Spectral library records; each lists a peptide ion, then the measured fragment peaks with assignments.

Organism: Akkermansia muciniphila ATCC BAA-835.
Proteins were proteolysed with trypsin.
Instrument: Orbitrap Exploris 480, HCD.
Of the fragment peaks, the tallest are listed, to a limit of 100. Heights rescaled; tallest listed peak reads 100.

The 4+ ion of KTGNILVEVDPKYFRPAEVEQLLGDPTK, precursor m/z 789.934
101.071 18 <immonium Q>
102.055 19 <immonium E>
104.053 14
110.071 21
120.081 34 <immonium F>
129.102 100 <y1-18>
136.076 27 <immonium Y>
147.113 15 <y1>
159.092 17
169.133 15
171.077 10
171.113 11
175.119 12
197.129 11
199.109 11
199.181 13
201.124 13
226.156 13
227.177 11
345.214 46 <y3>
391.205 14
471.329 37
492.280 17
514.294 9 <b5>
517.262 11 <y5>
548.822 19
605.369 16
630.353 19 <y6>
653.328 10
673.342 11
677.363 10
696.710 63 <y18^3+>
726.457 13 <b7>
729.887 14
730.383 15
733.904 27
743.421 10 <y7>
768.416 12 <y14-17^2+>
772.403 13
774.397 10
776.436 14
780.922 13
781.438 26
784.414 11
785.678 19 <precursor-17^4+>
785.921 24
805.766 10
811.424 9
812.530 25
824.427 9
835.437 9
840.436 11
841.462 9 <y15-18^2+>
844.438 10
855.480 12 <b8>
863.453 16
864.476 15
871.485 11 <y8>
872.457 16
881.800 10 <y23^3+>
889.479 9
890.467 10
893.497 9
913.467 9
925.599 12
925.843 14
926.510 12
931.974 47 <y16^2+>
932.472 69 <y16^2+ iso1>
938.278 15
938.525 35
938.788 25
953.481 9
962.520 11
963.537 12
967.464 66
968.481 20
976.849 10
983.551 24
990.521 10
996.033 9 <y17^2+>
996.534 12 <y17^2+ iso1>
1000.515 10 <y9>
1003.003 10
1017.005 29
1044.568 30 <y18^2+>
1045.547 18
1052.530 29
1053.007 20
1054.628 10
1069.587 55 <b10>
1096.638 23
1117.050 30
1138.570 10
1151.604 10 <y20^2+>
1207.628 13 <b21^2+>
1209.719 20
1216.134 9 <y21^2+>
1231.104 14
1265.660 10 <y22^2+>
Estimated confidence: 0.99

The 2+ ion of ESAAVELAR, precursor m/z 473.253
102.055 8 <a1>
110.071 2
112.087 1 <immonium R-17>
115.087 4 <int. AA-28>
126.055 4
129.102 7
131.081 3 <int. SA-28>
143.082 3 <int. AA>
143.118 6 <int. AV-28>
147.113 2
158.093 2 <y1-17>
159.077 3 <int. SA>
159.113 7
171.077 8
171.113 4 <int. AV>
173.128 4
175.119 14 <y1>
181.061 3
185.165 1
187.108 2
187.144 7
189.087 11 <a2>
197.129 1
199.071 14 <b2-18>
201.086 1
201.124 4
215.140 2
217.082 7 <b2>
224.103 14
229.124 4
230.113 2 <int. SAA>
242.114 3
242.150 1 <int. AAV>
244.165 2
246.156 9 <y2>
252.098 7
270.109 25 <b3-18>
272.173 1
288.119 6 <b3>
294.180 4 <y5^2+>
300.156 2 <int. AVE>
313.151 14
329.698 1 <y6^2+>
341.146 30 <b4-18>
342.211 3 <y3-17>
359.158 3 <b4>
359.240 26 <y3>
369.533 4
369.868 1
373.204 1
388.165 2
400.722 1
401.885 7
402.218 2
407.228 2
412.221 4
416.222 2
440.212 4 <b5-18>
440.750 2
443.916 2
444.248 1
452.914 4
453.251 4
453.582 1
458.591 21
458.926 17
459.260 7
467.251 4
467.587 3
467.922 1
470.272 7 <y4-18>
471.260 3 <y4-17>
488.283 100 <y4>
501.242 2
505.271 3
525.329 1
545.286 1
550.293 2
550.800 2
553.796 15
571.306 2
587.352 82 <y5>
588.362 15
593.812 2
601.307 1
602.323 9
615.822 1
616.316 1
631.317 3
658.389 53 <y6>
672.340 4
706.423 1
715.397 2
729.426 38 <y7>
732.359 3
744.406 3
798.452 2 <y8-18>
800.439 3
816.458 10 <y8>
831.433 6
Estimated confidence: 0.99

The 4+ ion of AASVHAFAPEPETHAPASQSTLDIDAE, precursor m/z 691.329
101.071 16 <immonium Q>
102.055 21 <immonium E>
110.071 17 <immonium H>
115.087 9 <a2>
129.102 23
130.050 22 <y1-18>
136.076 9
143.082 10 <b2>
147.113 10
148.060 100 <y1>
159.077 12
171.076 26
175.120 13
185.165 9
187.071 15
187.145 10
198.088 9
199.181 9
201.088 10 <y2-18>
201.123 18
207.113 25
216.098 29
219.097 39 <y2>
227.102 19
229.119 25
261.158 12
317.147 12 <int. QST>
330.169 10 <int. TLD>
344.146 12 <int. DID>
417.201 12 <int. STLD>
426.724 13 <b9^2+>
427.220 9
466.242 21 <b5>
491.246 12 <b10^2+>
536.245 24 <int. PETHA>
537.278 29 <b6>
545.258 9
578.308 11
613.315 9
655.342 12
655.842 35
657.312 14 <y6-18>
668.320 9
674.396 23
682.374 13
684.344 38 <b7>
685.993 14
686.856 9
687.096 13
687.344 28
687.587 15
704.353 10
704.871 9
723.349 11 <b14^2+>
737.374 10 <b8-18>
752.432 9
755.382 91 <b8>
758.866 22 <b15^2+>
762.352 15
773.369 9
773.962 21
778.388 24
787.436 24
788.407 9
789.405 30
797.407 12
815.470 10
816.105 13
816.415 20
816.761 10
842.911 22 <b17^2+>
849.768 29
854.437 14
865.982 9
866.479 22
877.428 17 <b18-18^2+>
877.926 27 <b18-18^2+ iso1>
886.432 20 <b18^2+>
920.447 15
931.015 17
931.529 10
935.476 9
935.972 21
941.444 14 <b19-18^2+>
945.017 18
950.460 18 <b19^2+>
950.951 24
981.480 38 <b10>
982.470 19
984.949 20 <b20-18^2+>
985.461 29 <b20-17^2+>
985.982 13
991.491 9
992.502 9
994.478 9
1026.501 9
1035.490 18 <b21-18^2+>
1106.522 15
1155.614 10
1158.561 17 <b23^2+>
Estimated confidence: 0.99

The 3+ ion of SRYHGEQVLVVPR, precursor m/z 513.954
101.071 7 <immonium Q>
102.056 2 <immonium E>
107.012 1
110.071 3 <immonium H>
169.134 4
175.119 12 <y1>
183.113 4
185.165 3 <int. VL-28>
187.072 2 <int. GE>
200.138 1
201.123 7
213.160 4 <int. VL>
222.656 10
224.572 1
229.117 6
244.140 3 <b2>
255.144 10 <y2-17>
258.638 10
272.172 13 <y2>
272.636 9 <b4^2+>
275.619 1
287.147 2
301.146 10 <b5^2+>
315.129 3 <int. GEQ>
337.700 15
351.669 12
355.215 1
365.667 26 <b6^2+>
371.240 18 <y3>
374.181 11
396.761 4
415.699 17
420.692 5 <b7-18^2+>
421.187 4 <b7-17^2+>
423.257 2
429.619 2
429.696 96 <b7^2+>
429.773 2
431.925 1
432.249 6
437.921 100
456.719 6
465.232 17
470.231 3
470.308 53 <y4>
470.716 3 <b8-17^2+>
476.261 7
479.230 24 <b8^2+>
501.774 3
502.269 2
507.951 2 <precursor-18^3+>
508.273 9 <precursor-17^3+>
516.271 3 <a4>
528.297 2
535.773 5 <b9^2+>
544.263 13 <b4>
549.319 2
549.810 4
558.315 10 <y10-18^2+>
569.328 2
578.332 6
583.275 3 <b5-18>
583.392 65 <y5>
598.839 3
601.284 6 <b5>
607.851 6
622.368 1
625.368 2
626.364 3
635.360 3
635.870 2
638.360 6
647.373 8
647.865 13
656.378 33
674.389 2
682.461 25 <y6>
702.332 3 <a6>
704.884 3
705.380 4
713.891 11
730.328 22 <b6>
793.498 4 <y7-17>
810.528 8
811.513 4
830.407 2
858.384 16 <b7>
866.472 2
868.454 5
929.459 5 <a8>
957.449 7 <b8>
996.588 3 <y9>
1095.621 2
1133.700 2
1137.633 3
Estimated confidence: 0.99

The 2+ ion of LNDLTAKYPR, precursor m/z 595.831
101.071 7
102.055 6
104.053 14
110.071 8
125.071 7
129.102 22
136.076 43 <immonium Y>
141.102 21
147.113 6
153.066 15
159.059 13
169.097 27
170.092 81
175.119 13 <y1>
183.113 10
187.053 7
200.139 8 <a2>
201.068 6
201.124 6
211.108 8 <b2-17>
218.096 51
218.150 7
228.134 18 <b2>
230.077 11
240.098 6
246.091 12
272.172 18 <y2>
293.113 6
316.097 12
326.135 7 <b3-17>
332.161 14
343.161 60 <b3>
368.209 6 <y6^2+>
387.133 9
402.181 18
411.224 8
419.233 6
421.172 12
424.753 14 <y7^2+>
426.198 6
428.252 5
435.235 28 <y3>
437.190 7
444.211 6 <int. NDLT>
461.203 14
462.228 8
478.229 6
481.747 5
482.266 21 <y8^2+>
513.604 23
513.937 22
514.272 11
522.265 6
522.788 6
530.286 5 <y9-18^2+>
530.778 12 <y9-17^2+>
536.257 11
539.287 47 <y9^2+>
544.772 7
563.331 26 <y4>
577.256 17
578.314 6
586.822 10 <precursor-18^2+>
587.321 16 <precursor-17^2+>
589.263 17
603.318 8
607.295 25
612.310 7
620.315 9
634.367 49 <y5>
674.355 27
685.857 23
688.279 7
691.354 11
700.874 7
702.346 12
706.370 27
721.375 24
734.384 6
735.414 100 <y6>
740.405 5
764.901 6
769.902 40
803.352 38
804.341 10
805.399 18
820.440 6
837.458 71
848.500 30 <y7>
849.478 6
869.425 7
876.437 12
950.542 16
963.526 56 <y8>
1060.562 6
1061.567 9
1077.567 17 <y9>
1078.585 12
1088.544 9
1207.645 8
Estimated confidence: 0.99